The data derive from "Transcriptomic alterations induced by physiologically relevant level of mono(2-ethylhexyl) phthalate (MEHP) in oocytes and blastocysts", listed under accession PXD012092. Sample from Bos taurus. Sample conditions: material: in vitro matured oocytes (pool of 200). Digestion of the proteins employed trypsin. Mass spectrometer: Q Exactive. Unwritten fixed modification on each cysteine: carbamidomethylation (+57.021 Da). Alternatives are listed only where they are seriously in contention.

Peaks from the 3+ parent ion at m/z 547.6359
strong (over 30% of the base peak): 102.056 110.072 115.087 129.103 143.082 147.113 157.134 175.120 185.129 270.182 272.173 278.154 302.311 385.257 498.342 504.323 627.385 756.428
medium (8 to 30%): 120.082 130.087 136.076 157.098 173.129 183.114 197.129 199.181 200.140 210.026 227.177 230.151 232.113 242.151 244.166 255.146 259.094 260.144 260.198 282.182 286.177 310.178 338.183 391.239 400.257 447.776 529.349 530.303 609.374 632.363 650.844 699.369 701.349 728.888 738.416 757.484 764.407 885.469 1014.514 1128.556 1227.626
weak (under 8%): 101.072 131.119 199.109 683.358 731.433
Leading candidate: LATKVNEEEELIPR (confidence 99%)
Mods: none | Calculated monoisotopic mass: 1639.8781 Da | Error: +4.7 ppm | Explained intensity: 40% | Taxon: Bos taurus | Residues the ladder does not order: none
Assignments:
175.120  y1
272.173  y2
385.257  y3
498.342  y4
1128.556  y9
1227.626  y10
728.888  y12(2+)
764.407  y13(2+)
185.129  b2
286.177  b3
627.385  b6
756.428  b7
885.469  b8
1014.514  b9
255.146  y2-NH3
609.374  b6-H2O
738.416  b7-H2O
157.134  a2
400.257  ATKV internal
102.056  Imm-E